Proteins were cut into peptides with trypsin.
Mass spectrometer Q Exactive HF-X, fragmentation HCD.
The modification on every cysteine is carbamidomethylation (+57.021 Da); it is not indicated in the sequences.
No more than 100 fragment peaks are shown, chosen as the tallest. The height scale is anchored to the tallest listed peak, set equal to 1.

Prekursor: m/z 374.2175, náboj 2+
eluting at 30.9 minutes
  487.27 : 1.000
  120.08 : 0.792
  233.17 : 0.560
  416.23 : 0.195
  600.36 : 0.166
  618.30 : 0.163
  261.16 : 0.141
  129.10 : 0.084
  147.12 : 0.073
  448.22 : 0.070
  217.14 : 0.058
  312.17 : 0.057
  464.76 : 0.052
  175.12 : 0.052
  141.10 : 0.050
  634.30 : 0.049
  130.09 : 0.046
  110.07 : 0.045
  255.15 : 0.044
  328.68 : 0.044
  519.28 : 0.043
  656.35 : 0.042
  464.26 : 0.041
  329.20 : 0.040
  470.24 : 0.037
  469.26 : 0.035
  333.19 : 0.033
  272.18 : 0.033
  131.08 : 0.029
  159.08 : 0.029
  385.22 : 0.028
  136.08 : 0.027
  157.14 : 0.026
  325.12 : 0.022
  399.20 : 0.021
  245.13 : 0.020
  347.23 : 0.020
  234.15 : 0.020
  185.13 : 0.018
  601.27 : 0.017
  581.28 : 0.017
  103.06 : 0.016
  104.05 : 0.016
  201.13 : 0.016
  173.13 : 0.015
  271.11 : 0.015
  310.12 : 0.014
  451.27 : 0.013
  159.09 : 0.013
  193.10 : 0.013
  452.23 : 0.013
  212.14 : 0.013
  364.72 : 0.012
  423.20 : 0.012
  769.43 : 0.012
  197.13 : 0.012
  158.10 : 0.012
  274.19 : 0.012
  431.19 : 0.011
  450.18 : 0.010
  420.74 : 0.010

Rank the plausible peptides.
FLASGPR
Certainty: 99%

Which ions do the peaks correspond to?
120.08 immonium F, 131.08 internal-AS-CO, 157.14 internal-LA-CO, 158.10 y1-NH3+, 159.08 internal-AS, 175.12 y1+, 185.13 internal-LA, 233.17 a2+, 255.15 y2-NH3+, 261.16 b2+, 272.18 y2+, 312.17 y3-NH3+, 329.20 y3+, 399.20 y4-NH3+, 416.23 y4+, 469.26 y5-H2O+, 470.24 y5-NH3+, 487.27 y5+, 600.36 y6+